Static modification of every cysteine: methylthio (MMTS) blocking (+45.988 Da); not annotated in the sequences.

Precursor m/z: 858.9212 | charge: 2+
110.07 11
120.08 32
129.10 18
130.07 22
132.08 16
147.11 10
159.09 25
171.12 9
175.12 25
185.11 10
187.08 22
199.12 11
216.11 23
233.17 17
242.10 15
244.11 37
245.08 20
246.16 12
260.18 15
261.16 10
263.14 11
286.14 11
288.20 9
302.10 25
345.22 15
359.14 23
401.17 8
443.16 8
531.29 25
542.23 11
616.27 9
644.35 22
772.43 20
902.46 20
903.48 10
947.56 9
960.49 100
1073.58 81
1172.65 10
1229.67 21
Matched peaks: 960.49 = y9 | 1073.58 = y10 | 244.11 = b2 | 531.29 = y5 | 302.10 = internal DEG | 175.12 = y1 | 159.09 = imm(W) | 359.14 = b3 | 216.11 = a2 | 1229.67 = y12 | 772.43 = y7 | 345.22 = y3 | 286.14 = internal EGV | 903.48 = y8 | 1172.65 = y11 | 401.17 = internal DEGV
Potential peptides:
1) GWDEGVLGMQLGEVAR - 0.99
Calculated monoisotopic mass: 1715.8301 Da | Mass error: -1.3 ppm | Explained intensity: 57% | Backbone bonds with an ion: 11 of 15 | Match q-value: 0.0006

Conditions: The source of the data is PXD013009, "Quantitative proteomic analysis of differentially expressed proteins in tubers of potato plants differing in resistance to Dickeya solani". Sample species: Solanum tuberosum. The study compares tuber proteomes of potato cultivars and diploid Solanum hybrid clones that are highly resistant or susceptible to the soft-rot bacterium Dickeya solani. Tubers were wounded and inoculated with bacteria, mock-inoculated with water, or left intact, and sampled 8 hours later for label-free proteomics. Experimental condition: material: tuber tissue. Proteolysis: trypsin. Mass spectrometer: Q Exactive.